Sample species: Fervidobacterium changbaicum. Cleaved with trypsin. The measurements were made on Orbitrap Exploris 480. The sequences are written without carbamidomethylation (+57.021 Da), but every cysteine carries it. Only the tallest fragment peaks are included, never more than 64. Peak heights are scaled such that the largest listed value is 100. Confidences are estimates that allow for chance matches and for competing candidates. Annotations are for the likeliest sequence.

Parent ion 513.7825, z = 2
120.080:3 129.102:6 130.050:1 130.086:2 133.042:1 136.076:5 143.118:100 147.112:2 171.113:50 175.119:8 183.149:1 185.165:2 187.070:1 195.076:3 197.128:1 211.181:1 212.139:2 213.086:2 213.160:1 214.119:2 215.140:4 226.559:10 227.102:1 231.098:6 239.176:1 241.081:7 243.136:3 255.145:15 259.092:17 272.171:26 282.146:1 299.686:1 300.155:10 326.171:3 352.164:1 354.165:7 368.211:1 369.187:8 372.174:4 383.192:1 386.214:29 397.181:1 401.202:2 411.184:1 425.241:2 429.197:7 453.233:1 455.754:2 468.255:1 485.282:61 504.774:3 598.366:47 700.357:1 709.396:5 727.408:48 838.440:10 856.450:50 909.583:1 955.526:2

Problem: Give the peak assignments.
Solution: 175.119 -> y1, 272.171 -> y2, 386.214 -> y3, 485.282 -> y4, 598.366 -> y5, 299.686 -> y5^2+, 727.408 -> y6, 856.450 -> y7, 171.113 -> b2, 300.155 -> b3, 429.197 -> b4, 255.145 -> y2-17, 369.187 -> y3-17, 468.255 -> y4-17, 709.396 -> y6-18, 838.440 -> y7-18, 282.146 -> b3-18, 411.184 -> b4-18, 143.118 -> a2, 401.202 -> a4, 504.774 -> parent-18^2+, 185.165 -> int IV-28, 213.160 -> int IV, 214.119 -> int VN, 215.140 -> int LE-28, 231.098 -> int EE-28, 241.081 -> int EE-18, 243.136 -> int LE, 259.092 -> int EE, 354.165 -> int LEE-18, 372.174 -> int LEE

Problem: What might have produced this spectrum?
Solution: GLEEIVNPR
How sure: 99%

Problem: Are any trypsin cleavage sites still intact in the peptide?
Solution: Zero missed sites.

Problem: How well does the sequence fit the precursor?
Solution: The mass error is -0.1 ppm, as the calculated m/z is 513.7826.

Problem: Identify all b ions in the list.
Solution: b2, b3 and b4.